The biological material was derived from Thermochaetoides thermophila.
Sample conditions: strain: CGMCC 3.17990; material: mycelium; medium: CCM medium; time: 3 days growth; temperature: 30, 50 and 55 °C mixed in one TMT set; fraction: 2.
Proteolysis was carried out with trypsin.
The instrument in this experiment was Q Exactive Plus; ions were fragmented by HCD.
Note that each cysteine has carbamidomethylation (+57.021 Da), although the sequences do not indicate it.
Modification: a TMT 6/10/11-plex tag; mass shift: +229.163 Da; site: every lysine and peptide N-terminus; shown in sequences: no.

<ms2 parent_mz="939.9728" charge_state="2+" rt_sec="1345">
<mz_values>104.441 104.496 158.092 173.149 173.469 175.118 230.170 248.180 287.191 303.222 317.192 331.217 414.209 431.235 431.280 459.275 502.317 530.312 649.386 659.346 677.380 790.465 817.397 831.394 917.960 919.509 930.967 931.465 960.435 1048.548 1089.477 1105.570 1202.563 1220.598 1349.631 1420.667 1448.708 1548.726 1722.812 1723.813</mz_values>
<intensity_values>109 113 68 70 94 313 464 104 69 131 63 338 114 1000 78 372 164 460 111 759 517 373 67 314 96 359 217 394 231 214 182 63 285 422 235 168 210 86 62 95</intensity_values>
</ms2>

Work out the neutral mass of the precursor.
Applying (m/z − 1.00728) × 2 yields 1877.931 Da.

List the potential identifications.
#1 TQAFLEEGDLDNAAR, 99%

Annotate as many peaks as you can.
y1-NH3	158.092
y1	175.118
cleaved tag	230.170
a1	303.222
y3	317.192
b1	331.217
y4-NH3	414.209
y4	431.235
a2	431.280
b2	459.275
a3	502.317
b3	530.312
a4	649.386
y6	659.346
b4	677.380
b5	790.465
y8	831.394
b6	919.509
parent-H2O++	930.967
parent-NH3++	931.465
y9	960.435
b7	1048.548
y10	1089.477
b8	1105.570
y11	1202.563
b9	1220.598
y12	1349.631
y13	1420.667
b11	1448.708
y14	1548.726